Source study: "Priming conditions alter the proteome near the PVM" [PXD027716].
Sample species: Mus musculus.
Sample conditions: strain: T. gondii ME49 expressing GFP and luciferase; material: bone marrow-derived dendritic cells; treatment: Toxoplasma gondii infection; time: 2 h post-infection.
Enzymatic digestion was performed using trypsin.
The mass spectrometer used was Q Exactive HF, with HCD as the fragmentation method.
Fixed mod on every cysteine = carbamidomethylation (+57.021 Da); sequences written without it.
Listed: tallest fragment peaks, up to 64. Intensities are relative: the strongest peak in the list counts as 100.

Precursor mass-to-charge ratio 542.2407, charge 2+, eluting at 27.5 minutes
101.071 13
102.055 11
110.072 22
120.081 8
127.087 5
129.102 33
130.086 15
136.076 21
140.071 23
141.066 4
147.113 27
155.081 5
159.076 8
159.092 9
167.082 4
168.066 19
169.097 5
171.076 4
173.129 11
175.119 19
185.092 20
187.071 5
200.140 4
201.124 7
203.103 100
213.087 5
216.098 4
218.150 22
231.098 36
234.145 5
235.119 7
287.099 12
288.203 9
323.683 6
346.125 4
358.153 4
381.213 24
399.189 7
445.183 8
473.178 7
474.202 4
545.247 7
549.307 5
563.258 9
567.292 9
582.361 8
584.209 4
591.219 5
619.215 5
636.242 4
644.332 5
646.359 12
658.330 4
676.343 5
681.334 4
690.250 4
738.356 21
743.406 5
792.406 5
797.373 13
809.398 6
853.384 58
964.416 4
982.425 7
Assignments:
  147.11 y(1)
  218.15 y(2)
  381.21 y(3)
  567.29 y(4)
  681.33 y(5)
  738.36 y(6)
  853.38 y(7)
  982.43 y(8)
  231.10 b(2)
  346.13 b(3)
  129.10 y(1)-H2O
  130.09 y(1)-NH3
  200.14 y(2)-H2O
  201.12 y(2)-NH3
  964.42 y(8)-H2O
  213.09 b(2)-H2O
  203.10 a(2)
  287.10 internal-DGN
  358.15 internal-GNW
  473.18 internal-DGNW
  102.06 Imm-E
  136.08 Imm-Y
  159.09 Imm-W
Plausible peptides: {"TEDGNWYAK": "99%"}
Formula: C48H66N12O17; Intensity explained: 57%; Bonds covered: 8 of 8; Residues the ladder does not order: none